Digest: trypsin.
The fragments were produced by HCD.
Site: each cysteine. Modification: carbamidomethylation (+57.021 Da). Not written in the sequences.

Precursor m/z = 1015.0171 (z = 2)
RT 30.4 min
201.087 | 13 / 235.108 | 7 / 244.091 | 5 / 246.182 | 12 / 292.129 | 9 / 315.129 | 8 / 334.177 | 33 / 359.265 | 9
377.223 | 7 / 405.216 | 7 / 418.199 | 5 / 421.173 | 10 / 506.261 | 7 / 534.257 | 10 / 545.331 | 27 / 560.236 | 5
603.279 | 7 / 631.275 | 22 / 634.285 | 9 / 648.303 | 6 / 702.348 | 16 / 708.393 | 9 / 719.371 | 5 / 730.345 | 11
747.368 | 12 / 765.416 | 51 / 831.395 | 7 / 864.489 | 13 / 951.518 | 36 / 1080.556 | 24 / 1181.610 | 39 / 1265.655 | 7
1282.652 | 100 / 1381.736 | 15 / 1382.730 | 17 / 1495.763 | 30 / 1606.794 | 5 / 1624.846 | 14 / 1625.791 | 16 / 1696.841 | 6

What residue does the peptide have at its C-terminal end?
Residue: lysine (K).

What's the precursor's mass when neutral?
It comes to 2028.020 Da, via (m/z − 1.00728) × 2.

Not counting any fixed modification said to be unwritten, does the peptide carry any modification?
No, none to report.

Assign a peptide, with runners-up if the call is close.
LGYAENVTTESVGYGEIVK, secure

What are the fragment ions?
{"y12": 1282.652, "y7": 765.416, "y11": 1181.610, "y9": 951.518, "b3": 334.177, "y14": 1495.763, "y5": 545.331, "y10": 1080.556, "b6-NH3": 631.275, "y13 M+1": 1382.730, "y13": 1381.736, "y8": 864.489, "AE internal": 201.087, "b7": 747.368, "y2": 246.182, "b7-NH3": 730.345, "b5": 534.257, "GYAE internal": 421.173, "GYA internal": 292.129, "y3": 359.265, "y6": 708.393, "AEN internal": 315.129, "b8-NH3": 831.395, "b4": 405.216, "a5": 506.261, "YA internal": 235.108, "b6": 648.303, "a7": 719.371, "EN internal": 244.091, "y15-H2O": 1606.794}

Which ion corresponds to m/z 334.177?
At m/z 334.177: b3, corresponding to the first 3 residues (LGY), charge 1+.